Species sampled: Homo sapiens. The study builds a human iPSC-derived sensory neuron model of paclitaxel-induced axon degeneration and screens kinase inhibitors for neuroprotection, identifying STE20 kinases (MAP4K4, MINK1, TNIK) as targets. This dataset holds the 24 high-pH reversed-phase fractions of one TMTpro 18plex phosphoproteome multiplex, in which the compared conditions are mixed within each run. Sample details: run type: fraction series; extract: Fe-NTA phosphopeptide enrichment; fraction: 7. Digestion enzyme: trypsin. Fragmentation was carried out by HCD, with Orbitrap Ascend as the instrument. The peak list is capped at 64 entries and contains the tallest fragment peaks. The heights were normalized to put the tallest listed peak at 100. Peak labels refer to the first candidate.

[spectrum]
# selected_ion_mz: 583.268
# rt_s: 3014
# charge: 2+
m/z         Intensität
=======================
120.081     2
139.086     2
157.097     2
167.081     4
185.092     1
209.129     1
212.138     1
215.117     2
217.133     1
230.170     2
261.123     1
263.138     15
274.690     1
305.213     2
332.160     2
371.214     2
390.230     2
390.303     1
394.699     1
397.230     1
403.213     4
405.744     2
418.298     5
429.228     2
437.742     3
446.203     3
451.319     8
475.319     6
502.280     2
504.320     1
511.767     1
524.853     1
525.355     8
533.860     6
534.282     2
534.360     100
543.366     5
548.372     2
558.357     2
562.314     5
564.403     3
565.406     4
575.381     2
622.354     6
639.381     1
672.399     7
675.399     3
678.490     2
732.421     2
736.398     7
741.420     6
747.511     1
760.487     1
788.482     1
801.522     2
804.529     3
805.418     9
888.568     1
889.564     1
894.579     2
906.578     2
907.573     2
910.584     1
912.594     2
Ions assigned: 120.081 immonium F, 263.138 y2, 305.213 intact tag, 332.160 y3-H3PO4, 390.303 a1, 418.298 b1, 446.203 y4-H3PO4, 475.319 b2, 534.282 p-H3PO4^2, 558.357 b3-CH4SO, 622.354 b3, 672.399 b4-CH4SO, 736.398 b4, 805.418 b5-H3PO4
Hits: {"[TMTpro]-LGM[Oxidation]NS[Phospho]PF": "high"}
Theoretical neutral mass: 1164.5211 Da; Share of listed intensity explained: 23%; Backbone bonds with an ion: 5 of 6; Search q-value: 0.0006; Species: Homo sapiens; Residues the ladder does not order: P6-F7